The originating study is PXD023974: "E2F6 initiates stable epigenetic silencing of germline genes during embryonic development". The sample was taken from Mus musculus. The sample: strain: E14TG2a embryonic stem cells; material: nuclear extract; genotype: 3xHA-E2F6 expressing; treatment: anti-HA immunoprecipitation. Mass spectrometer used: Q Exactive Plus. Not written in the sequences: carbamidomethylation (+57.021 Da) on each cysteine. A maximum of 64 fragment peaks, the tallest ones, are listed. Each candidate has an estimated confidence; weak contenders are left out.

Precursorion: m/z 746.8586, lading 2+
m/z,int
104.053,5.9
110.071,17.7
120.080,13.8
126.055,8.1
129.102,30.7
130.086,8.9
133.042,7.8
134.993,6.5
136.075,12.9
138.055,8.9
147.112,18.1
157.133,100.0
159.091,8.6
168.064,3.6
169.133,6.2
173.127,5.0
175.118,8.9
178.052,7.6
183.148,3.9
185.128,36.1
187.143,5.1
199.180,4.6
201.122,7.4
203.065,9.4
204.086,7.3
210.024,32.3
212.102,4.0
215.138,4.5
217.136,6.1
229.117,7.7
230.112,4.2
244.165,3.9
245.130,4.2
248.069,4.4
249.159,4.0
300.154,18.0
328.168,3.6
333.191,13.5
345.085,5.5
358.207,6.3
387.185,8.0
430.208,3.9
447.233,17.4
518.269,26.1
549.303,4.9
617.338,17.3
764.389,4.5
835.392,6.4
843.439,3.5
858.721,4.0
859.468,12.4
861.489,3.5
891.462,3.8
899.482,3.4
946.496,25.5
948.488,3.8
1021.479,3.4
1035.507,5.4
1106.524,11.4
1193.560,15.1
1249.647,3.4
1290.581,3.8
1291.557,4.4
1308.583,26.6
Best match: AIDSCSLEVANWK
Conf.: 0.99
Alternative assignments: none found
Chemical formula: C64H101N17O22S | Species: Mus musculus | Order not shown by the fragments: A1-I2, L7-E8
Ions assigned: 129.102 [y1-H2O]; 130.086 [y1-NH3]; 133.042 [imm. C(cam)]; 147.112 [y1]; 157.133 [a2]; 159.091 [imm. W]; 173.127 [internal SL-CO]; 185.128 [b2]; 201.122 [internal SL]; 203.065 [internal DS]; 229.117 [internal ID]; 248.069 [internal SC]; 300.154 [b3]; 333.191 [y2]; 387.185 [b4]; 430.208 [y3-NH3]; 447.233 [y3]; 518.269 [y4]; 617.338 [y5]; 859.468 [y7]; 946.496 [y8]; 1106.524 [y9]; 1193.560 [y10]; 1290.581 [y11-H2O]; 1291.557 [y11-NH3]; 1308.583 [y11]